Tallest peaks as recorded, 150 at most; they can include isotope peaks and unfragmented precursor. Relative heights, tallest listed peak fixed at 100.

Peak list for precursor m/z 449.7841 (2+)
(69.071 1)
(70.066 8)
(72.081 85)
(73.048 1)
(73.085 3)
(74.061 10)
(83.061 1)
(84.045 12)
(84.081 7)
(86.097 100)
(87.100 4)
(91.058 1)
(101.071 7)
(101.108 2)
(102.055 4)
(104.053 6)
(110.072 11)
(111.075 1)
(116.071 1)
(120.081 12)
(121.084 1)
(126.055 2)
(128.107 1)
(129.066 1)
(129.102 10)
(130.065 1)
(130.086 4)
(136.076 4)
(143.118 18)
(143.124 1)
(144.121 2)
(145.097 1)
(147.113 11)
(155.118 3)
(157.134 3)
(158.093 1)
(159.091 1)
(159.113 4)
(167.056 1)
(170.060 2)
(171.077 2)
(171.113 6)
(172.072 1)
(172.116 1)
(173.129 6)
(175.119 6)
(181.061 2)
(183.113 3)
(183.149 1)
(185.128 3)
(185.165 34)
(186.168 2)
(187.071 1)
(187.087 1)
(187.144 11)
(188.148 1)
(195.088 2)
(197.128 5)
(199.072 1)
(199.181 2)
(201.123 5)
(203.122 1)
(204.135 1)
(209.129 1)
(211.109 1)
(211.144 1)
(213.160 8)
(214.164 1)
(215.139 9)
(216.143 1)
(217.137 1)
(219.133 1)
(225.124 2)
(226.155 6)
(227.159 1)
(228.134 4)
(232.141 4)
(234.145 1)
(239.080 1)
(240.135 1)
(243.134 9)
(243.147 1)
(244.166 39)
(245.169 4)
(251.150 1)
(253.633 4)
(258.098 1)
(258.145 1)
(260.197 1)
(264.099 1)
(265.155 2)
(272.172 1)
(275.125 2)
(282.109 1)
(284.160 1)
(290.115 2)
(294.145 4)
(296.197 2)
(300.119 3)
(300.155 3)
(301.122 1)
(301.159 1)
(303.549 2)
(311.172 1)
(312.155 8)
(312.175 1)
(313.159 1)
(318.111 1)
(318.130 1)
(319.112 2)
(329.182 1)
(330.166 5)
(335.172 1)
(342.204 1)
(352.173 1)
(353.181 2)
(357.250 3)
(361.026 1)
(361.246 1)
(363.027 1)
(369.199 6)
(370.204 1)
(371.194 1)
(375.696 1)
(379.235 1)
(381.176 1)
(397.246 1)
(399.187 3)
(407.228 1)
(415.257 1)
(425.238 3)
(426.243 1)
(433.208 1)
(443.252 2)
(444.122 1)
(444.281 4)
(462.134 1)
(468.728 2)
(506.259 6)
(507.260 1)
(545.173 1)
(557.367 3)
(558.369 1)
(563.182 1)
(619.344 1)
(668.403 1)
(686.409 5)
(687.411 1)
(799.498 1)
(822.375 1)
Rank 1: VLEISLPK
Assignment confidence: high, 99%
PTMs: none | Mass error: +0.1 ppm | Share of listed intensity explained: 63% | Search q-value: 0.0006 | Neutral mass: 897.554 Da | Peptide ends: one end was not made by the enzyme | Order taken from the database: none
Fragment ions: 70.066 (P immonium) | 72.081 (V immonium) | 73.085 (V immonium isotope) | 84.045 (E-18 immonium) | 84.081 (K-17 immonium) | 86.097 (L/I immonium) | 87.100 (L/I immonium isotope) | 101.108 (K immonium) | 102.055 (E immonium) | 129.102 (y(1)-18) | 130.086 (y(1)-17) | 147.113 (y(1)) | 173.129 (internal-IS-28) | 183.113 (internal-IS-18) | 183.149 (internal-LP-28) | 185.165 (a(2)) | 186.168 (a(2) isotope) | 201.123 (internal-IS) | 211.144 (internal-LP) | 213.160 (b(2)) | 214.164 (b(2) isotope) | 215.139 (internal-LE-28) | 216.143 (internal-LE-28 isotope) | 225.124 (internal-LE-18) | 226.155 (y(2)-18) | 227.159 (y(2)-18 isotope) | 243.134 (internal-LE) | 244.166 (y(2)) | 245.169 (y(2) isotope) | 312.155 (internal-EIS-18) | 313.159 (internal-EIS-18 isotope) | 330.166 (internal-EIS) | 342.204 (b(3)) | 357.250 (y(3)) | 443.252 (internal-LEIS) | 444.281 (y(4)) | 557.367 (y(5)) | 558.369 (y(5) isotope) | 668.403 (y(6)-18) | 686.409 (y(6)) | 687.411 (y(6) isotope) | 799.498 (y(7))

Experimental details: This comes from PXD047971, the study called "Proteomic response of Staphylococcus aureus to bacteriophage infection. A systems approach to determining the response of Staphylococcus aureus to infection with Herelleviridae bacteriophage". organism=Staphylococcus aureus. Protease: trypsin. Mass spectrometer used: Q Exactive HF.